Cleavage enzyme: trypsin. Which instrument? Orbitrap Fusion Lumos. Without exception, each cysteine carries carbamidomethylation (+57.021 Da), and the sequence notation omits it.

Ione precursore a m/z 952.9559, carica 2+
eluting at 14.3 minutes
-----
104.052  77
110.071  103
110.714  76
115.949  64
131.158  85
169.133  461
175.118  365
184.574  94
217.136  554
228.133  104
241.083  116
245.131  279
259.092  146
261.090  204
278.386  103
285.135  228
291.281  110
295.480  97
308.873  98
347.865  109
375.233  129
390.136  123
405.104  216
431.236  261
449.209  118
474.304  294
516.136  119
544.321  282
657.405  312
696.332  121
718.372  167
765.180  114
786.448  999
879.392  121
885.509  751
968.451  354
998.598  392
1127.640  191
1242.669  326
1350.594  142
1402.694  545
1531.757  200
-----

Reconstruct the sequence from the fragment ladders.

Charge 2+ and m/z 952.9559 put the neutral mass of the precursor at 1903.897 Da.

y ladder, read from the C-terminal end, beginning with water plus a proton (19.018):
y1 175.118: +156.100 = R
y3 431.236: +256.118 = perhaps Q + Q
y4 544.321: +113.085 = L/I
y5 657.405: +113.084 = L/I
y6 786.448: +129.043 = E
y7 885.509: +99.061 = V
y8 998.598: +113.089 = L/I
y9 1127.640: +129.042 = E
y10 1242.669: +115.029 = D
y11 1402.694: +160.025 = C(+57.02)
From the final y ion to the whole peptide (MH+): 502.21 = residues left unassigned

Combined: <502.21>CDELVELL<256.118>R. These steps give only the mass of each gap. Mass does not tell L from I, so L stands for either.

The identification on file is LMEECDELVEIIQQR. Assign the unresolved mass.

502.21: LMEE, 502.210 by calculation
256.118: QQ, 256.117 by calculation
The whole peptide comes to 1903.902 Da, against 1903.897 measured.

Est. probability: 99%
Peak assignments: 175.118 y1, 431.236 y3, 544.321 y4, 657.405 y5, 786.448 y6, 885.509 y7, 998.598 y8, 1127.640 y9, 1242.669 y10, 1402.694 y11, 1531.757 y12, 245.131 b2, 217.136 a2, 241.083 int EE-H2O, 259.092 int EE, 261.090 int ME, 390.136 int MEE, 405.104 int ECD, 104.052 imm(M)